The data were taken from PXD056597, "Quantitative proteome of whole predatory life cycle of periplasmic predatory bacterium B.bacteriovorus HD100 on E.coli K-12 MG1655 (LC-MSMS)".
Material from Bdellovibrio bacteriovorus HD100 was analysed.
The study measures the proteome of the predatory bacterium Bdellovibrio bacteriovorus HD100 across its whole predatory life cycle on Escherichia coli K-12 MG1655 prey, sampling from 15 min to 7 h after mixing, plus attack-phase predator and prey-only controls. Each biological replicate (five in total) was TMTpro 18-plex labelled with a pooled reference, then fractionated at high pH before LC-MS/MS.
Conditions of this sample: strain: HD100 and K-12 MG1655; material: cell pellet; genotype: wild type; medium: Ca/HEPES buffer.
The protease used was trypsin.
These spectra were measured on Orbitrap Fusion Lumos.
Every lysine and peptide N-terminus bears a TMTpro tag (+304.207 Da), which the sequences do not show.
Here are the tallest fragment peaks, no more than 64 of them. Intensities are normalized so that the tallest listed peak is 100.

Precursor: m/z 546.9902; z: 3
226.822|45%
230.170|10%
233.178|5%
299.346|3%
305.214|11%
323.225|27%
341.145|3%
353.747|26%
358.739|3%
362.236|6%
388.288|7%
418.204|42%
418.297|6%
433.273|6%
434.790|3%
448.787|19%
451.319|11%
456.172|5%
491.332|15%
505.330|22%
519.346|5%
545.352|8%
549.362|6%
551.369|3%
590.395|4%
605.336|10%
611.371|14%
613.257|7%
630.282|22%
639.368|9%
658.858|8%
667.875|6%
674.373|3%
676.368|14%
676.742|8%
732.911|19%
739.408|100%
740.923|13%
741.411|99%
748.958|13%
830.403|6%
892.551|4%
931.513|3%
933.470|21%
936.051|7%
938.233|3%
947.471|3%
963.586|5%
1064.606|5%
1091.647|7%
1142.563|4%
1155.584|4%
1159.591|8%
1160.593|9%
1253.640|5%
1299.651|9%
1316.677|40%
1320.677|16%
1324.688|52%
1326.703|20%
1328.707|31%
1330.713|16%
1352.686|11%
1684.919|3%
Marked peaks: 353.747 = y3++, 892.551 = y5, 963.586 = y6, 1091.647 = y8, 639.368 = y9++, 362.236 = b1, 605.336 = b3, 676.368 = b4, 933.470 = b7, 590.395 = y2-NH3, 305.214 = intact tag
Possible sequences: {"GWGAAADVKR": 0.90}
PTMs: only the fixed ones
Chemical formula: C61[13C]14H121N17[15N]4O19
Monoisotopic mass: 1637.9499 Da
Mass error: -0.7 ppm
Matched intensity: 12%
Bond coverage: 6 of 9
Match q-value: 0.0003
Species: Bdellovibrio bacteriovorus